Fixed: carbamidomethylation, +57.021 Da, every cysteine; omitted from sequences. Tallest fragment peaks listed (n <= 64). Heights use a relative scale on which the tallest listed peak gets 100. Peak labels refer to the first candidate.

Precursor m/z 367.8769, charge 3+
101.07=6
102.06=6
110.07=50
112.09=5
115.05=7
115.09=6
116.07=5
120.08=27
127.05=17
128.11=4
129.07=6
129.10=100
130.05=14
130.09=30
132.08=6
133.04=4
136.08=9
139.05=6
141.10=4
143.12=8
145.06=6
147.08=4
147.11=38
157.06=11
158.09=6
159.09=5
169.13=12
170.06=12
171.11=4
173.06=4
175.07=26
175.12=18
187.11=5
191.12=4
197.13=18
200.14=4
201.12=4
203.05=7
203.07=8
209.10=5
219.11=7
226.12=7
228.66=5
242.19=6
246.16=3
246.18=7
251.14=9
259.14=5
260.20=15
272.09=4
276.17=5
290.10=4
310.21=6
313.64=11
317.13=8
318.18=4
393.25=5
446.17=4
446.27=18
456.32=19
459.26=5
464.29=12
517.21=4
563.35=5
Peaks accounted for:
147.11	y1 +K
260.20	y2 +L
456.32	y4 +PV
228.66	y4++
203.07	b2 +DS
290.10	b3 +S
129.10	y1-H2O
130.09	y1-NH3
242.19	y2-H2O
272.09	b3-H2O
175.07	a2
310.21	int PVL
Candidates:
- DSSDLKPVLK | very strong, 99%
Chemical formula: C48H84N12O17
Monoisotopic mass: 1100.6077 Da
Explained intensity: 37%
Cleavage: one end was not made by the enzyme

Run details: The sample derives from Rattus norvegicus. Proteolytic enzyme: trypsin.